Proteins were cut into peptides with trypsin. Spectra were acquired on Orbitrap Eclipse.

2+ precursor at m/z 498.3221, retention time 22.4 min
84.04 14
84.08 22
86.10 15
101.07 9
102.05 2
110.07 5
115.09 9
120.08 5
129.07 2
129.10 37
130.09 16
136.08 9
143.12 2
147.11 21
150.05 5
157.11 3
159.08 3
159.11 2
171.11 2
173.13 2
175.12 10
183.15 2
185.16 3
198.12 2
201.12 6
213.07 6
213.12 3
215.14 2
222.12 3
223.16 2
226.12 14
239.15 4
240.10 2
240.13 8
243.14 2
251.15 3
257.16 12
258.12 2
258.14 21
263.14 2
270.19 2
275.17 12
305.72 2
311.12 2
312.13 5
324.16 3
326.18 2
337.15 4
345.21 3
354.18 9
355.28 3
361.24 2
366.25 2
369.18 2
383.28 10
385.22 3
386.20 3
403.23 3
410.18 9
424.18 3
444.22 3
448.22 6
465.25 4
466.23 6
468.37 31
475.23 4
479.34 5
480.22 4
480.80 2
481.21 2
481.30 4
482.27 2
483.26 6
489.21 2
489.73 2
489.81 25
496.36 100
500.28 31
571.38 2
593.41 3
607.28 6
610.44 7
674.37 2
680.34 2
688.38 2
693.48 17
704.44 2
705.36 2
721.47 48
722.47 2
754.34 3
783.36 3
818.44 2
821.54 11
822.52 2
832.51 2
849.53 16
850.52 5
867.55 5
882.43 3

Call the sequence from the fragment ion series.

Charge 2+ and m/z 498.3221 put the neutral mass of the precursor at 994.630 Da.

y series | from C-terminus | start H2O + H+ (19.018):
y1 147.11: +128.09 = K
y2 275.17: +128.06 = Q
y3 403.23: +128.06 = Q
y4 500.28: +97.05 = P
Delta mass, final y ion to intact peptide (MH+): 495.36 = a gap of unknown composition

b ladder as read from the N-terminus, with a proton (1.007) as the base:
b2 270.19: +269.18 = a gap that could be L/I + R
b3 383.28: +113.09 = L/I
b4 496.36: +113.08 = L/I
b5 593.41: +97.05 = P
b6 721.47: +128.06 = Q
b7 849.53: +128.06 = Q
Step from the final b ion to the whole peptide (MH+ - H2O): 128.10 = K

So far the sequence reads (269.18 Da)LLPQQK, with masses in place of the unread parts. L = Leu or Ile.

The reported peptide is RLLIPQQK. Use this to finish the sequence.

RL accounts for the 269.18 gap (calc. 269.185).
The whole peptide comes to 994.629 Da, against 994.630 measured.

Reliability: very strong
Annotated peaks: 84.04: Q-17 immonium, 84.08: K-17 immonium, 86.10: L/I immonium, 101.07: Q immonium, 129.10: y1-18, 130.09: y1-17, 147.11: y1, 198.12: internal PQ-28, 226.12: internal PQ, 257.16: y2-18, 258.14: y2-17, 270.19: b2, 275.17: y2, 354.18: internal PQQ, 355.28: a3, 361.24: b6^2, 366.25: b3-17, 383.28: b3, 385.22: y3-18, 386.20: y3-17, 403.23: y3, 468.37: a4, 479.34: b4-17, 482.27: y4-18, 483.26: y4-17, 489.81: parent-17^2, 496.36: b4, 500.28: y4, 593.41: b5, 693.48: a6, 704.44: b6-17, 721.47: b6, 821.54: a7, 832.51: b7-17, 849.53: b7